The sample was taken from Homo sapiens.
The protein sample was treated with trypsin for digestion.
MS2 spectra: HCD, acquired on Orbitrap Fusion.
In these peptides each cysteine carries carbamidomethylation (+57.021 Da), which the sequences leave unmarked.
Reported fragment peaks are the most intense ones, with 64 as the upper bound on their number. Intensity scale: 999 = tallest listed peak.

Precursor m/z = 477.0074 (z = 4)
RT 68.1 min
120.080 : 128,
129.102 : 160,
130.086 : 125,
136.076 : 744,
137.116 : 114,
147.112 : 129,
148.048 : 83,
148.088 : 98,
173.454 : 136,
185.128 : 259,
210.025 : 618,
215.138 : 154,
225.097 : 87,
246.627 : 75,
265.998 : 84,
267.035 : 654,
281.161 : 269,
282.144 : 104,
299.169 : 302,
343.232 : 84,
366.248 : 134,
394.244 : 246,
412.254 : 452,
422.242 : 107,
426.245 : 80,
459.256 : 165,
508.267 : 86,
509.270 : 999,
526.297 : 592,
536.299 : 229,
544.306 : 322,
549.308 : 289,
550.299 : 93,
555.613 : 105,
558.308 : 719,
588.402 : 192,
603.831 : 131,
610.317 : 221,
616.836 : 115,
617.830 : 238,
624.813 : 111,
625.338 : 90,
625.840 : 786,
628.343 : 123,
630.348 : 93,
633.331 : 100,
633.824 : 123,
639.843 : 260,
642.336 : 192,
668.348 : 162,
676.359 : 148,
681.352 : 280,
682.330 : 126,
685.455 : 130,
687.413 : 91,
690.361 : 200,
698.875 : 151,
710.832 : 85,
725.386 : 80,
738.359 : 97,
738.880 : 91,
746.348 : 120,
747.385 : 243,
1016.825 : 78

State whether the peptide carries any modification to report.
Reportable modification: yes; a heavy SILAC label on R1, a heavy SILAC label on R7 and a heavy SILAC label on R15.

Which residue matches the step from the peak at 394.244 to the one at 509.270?
Subtraction gives 115.026, which matches the residue mass of aspartate (D) (115.027).

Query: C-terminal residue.
Arginine (R)

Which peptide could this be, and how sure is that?
R[Label:13C(6)15N(4)]NLDIER[Label:13C(6)15N(4)]PTYTNLNR[Label:13C(6)15N(4)] - 99%

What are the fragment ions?
imm. Y (136.08) | y1 (185.13) | b4-NH3 2+ (246.63) | b2 (281.16) | y2-NH3 (282.14) | y2 (299.17) | a3 (366.25) | b3 (394.24) | y3 (412.25) | b7 2+ (459.26) | b4 (509.27) | y4 (526.30) | b9-H2O 2+ (549.31) | b9 2+ (558.31) | y5-NH3 (610.32) | y10-H2O 2+ (633.33) | y10-NH3 2+ (633.82) | b10 2+ (639.84) | y10 2+ (642.34) | b11-H2O 2+ (681.35) | b11 2+ (690.36) | y11 2+ (698.88) | b12-NH3 2+ (738.88) | b12 2+ (747.39)

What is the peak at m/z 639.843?
The ion b10 2+ accounts for m/z 639.843: the first 10 residues (RNLDIERPTY), charge 2+.